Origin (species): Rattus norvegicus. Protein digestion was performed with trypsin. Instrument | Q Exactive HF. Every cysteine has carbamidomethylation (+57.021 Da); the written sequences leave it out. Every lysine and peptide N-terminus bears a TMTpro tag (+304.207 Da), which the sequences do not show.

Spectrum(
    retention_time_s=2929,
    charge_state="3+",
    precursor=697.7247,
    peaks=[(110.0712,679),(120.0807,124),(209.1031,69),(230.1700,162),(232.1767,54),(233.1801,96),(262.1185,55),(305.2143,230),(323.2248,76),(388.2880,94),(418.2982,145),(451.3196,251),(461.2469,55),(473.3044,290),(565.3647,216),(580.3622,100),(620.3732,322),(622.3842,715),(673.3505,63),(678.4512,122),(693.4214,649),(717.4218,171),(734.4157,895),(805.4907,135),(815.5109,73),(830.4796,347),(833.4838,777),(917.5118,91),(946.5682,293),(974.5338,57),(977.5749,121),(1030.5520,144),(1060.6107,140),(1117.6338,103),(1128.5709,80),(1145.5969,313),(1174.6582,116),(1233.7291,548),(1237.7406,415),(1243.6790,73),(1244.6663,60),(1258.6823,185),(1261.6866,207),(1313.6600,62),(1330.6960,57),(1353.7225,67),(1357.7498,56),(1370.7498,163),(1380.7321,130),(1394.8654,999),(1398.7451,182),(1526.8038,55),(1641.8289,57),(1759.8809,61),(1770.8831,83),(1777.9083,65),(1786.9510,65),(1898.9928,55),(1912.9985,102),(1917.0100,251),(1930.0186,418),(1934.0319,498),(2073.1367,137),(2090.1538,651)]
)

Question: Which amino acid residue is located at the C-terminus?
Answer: K = lysine.

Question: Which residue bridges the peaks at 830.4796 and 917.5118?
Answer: The separation is 87.0322, consistent with serine (S) at residue mass 87.0320.

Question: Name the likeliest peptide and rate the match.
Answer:
  PAFNVINGGSHAGNK: 99%

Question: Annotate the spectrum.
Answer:
734.4157: b4
833.4838: b5
622.3842: y3
110.0712: imm H
693.4214: y4
830.4796: y5
620.3732: b3
1145.5969: y9
946.5682: b6
473.3044: b2
451.3196: y1
305.2143: whole tag
565.3647: y2
1261.6866: b10
1258.6823: y10
1398.7451: b11
1370.7498: a11
1060.6107: b7
805.4907: a5
1380.7321: b11-H2O
120.0807: imm F
1174.6582: b9
1117.6338: b8
917.5118: y6
1128.5709: y9-NH3
1243.6790: b10-H2O
209.1031: internal-HA
1244.6663: b10-NH3
974.5338: y7
1357.7498: y11
262.1185: internal-FN
1526.8038: b13

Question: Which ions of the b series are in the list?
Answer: b2, b3, b4, b5, b6, b7, b8, b9, b10, b11 and b13.

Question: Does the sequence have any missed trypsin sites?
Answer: No missed cleavages.

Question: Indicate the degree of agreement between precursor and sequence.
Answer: The deviation from the calculated m/z of 697.7245 is +0.2 ppm.

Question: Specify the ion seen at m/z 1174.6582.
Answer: Peak m/z 1174.6582 -> b9: the first 9 residues (PAFNVINGG), charge 1+.